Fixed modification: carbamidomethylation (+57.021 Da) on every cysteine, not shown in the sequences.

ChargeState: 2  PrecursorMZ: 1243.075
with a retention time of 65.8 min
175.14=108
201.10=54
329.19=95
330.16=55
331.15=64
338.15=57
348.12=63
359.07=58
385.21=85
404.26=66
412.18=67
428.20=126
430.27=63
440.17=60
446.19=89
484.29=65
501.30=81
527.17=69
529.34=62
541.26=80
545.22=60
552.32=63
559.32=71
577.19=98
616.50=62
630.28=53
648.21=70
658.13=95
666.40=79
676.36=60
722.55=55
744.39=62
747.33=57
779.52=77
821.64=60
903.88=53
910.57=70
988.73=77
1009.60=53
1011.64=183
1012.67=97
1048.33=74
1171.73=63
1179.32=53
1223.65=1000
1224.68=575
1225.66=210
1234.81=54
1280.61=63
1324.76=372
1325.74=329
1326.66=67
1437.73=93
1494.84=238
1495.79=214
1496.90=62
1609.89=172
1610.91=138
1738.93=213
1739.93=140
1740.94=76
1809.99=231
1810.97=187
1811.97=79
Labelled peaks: 175.14 y1, 201.10 b2-H2O, 331.15 b3-NH3, 338.15 y2, 348.12 b3, 552.32 y4, 559.32 b6-H2O, 577.19 b6, 666.40 y5, 676.36 b7, 747.33 b8, 779.52 y6, 910.57 y7, 1011.64 y8, 1048.33 b11, 1223.65 y10, 1224.68 y10 isotope, 1324.76 y11, 1325.74 y11 isotope, 1437.73 y12, 1494.84 y13, 1495.79 y13 isotope, 1609.89 y14, 1610.91 y14 isotope, 1738.93 y15, 1739.93 y15 isotope, 1809.99 y16, 1810.97 y16 isotope
Candidates, best first:
* MSEGGDVAEDGLTPDTMLNTLYR (prob. 99%)
Chemical formula: C103H165N27O40S2 | Explained intensity: 66% | Cleavages seen: 16 of 22 | Protein: Uncharacterized protein (Tb08.5H5.720, Q57UI2) | Order taken from the database: M1-E3, G4-D6, P14-D15, T20-L21

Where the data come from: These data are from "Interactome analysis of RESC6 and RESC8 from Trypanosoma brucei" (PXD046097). Material from Trypanosoma brucei was analysed. Sample conditions: strain: procyclic form 29-13; material: mitochondrial extract; extract: streptavidin pulldown of biotinylated proteins; genotype: RESC6-TurboID, RESC14 RNAi. Cleavage enzyme: trypsin. Instrument: Orbitrap Fusion Lumos (fragmentation by HCD). Fragment m/z values are accurate only to about 0.5.